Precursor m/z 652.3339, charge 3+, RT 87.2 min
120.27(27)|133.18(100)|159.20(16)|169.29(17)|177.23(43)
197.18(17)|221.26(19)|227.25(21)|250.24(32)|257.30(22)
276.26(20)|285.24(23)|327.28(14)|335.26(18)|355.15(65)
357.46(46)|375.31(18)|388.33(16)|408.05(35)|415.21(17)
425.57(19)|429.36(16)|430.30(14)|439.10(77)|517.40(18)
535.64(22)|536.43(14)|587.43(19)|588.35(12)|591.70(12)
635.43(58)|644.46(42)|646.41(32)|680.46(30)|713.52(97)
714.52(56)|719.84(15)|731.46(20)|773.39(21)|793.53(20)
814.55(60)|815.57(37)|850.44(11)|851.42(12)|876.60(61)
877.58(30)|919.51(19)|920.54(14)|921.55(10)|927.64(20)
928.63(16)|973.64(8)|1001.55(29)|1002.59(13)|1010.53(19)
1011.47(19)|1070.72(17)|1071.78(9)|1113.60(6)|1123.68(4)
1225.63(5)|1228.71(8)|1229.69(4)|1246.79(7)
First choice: NYGLFNPDGTPVYSLGIK (0.99)
Monoisotopic mass: 1953.9836 Da; Precursor error: -1.9 ppm; Share of listed intensity explained: 22%; Bond coverage: 5 of 17; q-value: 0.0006; Precursor neutral mass: 1953.980 Da; Order not shown by the fragments: N1-G3, L4-N6, P7-T10, P11-V12, S14-K18
Annotation: imm. F at 120.27 | a2 at 250.24 | b3 at 335.26 | y8^2+ at 439.10 | y5 at 517.40 | prec-H2O^3+ at 646.41 | y6 at 680.46 | b13^2+ at 719.84 | y8 at 876.60 | y8 isotope at 877.58 | y12-H2O at 1228.71 | y12 at 1246.79

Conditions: Organism: Arabidopsis thaliana. Recorded for this sample: material: seedlings; time: 10 days old. Digestion of the proteins employed trypsin. Analysis was carried out on Orbitrap Fusion. Fragment tolerance: 0.5 m/z.